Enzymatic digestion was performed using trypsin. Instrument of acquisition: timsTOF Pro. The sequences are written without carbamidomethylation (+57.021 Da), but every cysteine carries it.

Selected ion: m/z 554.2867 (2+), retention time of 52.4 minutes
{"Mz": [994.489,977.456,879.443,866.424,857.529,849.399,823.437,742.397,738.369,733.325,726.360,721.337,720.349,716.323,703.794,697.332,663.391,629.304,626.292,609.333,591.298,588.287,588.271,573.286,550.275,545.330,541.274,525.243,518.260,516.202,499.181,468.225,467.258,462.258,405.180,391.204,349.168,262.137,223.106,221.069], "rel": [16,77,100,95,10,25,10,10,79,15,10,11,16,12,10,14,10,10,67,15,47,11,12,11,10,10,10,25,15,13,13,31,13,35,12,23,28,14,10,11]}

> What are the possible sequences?
IQQFELSDK (very high, 99%)

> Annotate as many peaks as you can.
866.424 = y(7), 738.369 = y(6), 977.456 = y(8)-NH3, 591.298 = y(5), 462.258 = y(4), 349.168 = y(3), 849.399 = y(7)-NH3, 994.489 = y(8), 720.349 = y(6)-H2O, 518.260 = internal QFEL, 262.137 = y(2), 405.180 = internal QFE, 573.286 = y(5)-H2O, 721.337 = y(6)-NH3, 629.304 = b(5)-NH3

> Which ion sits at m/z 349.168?
m/z 349.168 = y(3); the last 3 residues (SDK), charge 1+.

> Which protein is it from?
NADH-cytochrome b5 reductase 1 (cbr1, O74557), residues 61 to 69.